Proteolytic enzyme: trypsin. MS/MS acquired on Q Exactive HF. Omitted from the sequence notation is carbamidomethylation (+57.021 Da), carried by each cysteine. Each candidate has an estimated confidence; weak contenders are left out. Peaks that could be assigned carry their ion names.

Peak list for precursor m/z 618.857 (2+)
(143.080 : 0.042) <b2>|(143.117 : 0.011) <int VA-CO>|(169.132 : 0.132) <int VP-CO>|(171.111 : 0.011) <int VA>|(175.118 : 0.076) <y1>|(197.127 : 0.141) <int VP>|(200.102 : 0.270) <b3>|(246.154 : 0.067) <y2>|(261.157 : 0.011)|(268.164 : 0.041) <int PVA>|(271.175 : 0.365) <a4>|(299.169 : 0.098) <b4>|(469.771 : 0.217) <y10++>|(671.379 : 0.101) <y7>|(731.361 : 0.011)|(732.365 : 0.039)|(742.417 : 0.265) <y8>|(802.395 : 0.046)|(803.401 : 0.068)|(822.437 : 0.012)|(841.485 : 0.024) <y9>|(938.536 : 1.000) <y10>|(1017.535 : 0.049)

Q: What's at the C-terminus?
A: R, arginine.

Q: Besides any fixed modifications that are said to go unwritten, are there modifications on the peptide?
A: No, nothing to report.

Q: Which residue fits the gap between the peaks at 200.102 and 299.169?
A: They sit 99.067 apart, and that matches valine (V) (residue mass 99.068).

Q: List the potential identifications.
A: AAGVPVAGALSPAR
ID confidence: 0.99
Other contenders: none

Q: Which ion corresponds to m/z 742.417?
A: The peak at m/z 742.417 is y8: the last 8 residues (AGALSPAR), charge 1+.

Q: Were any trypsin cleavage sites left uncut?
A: Zero missed sites.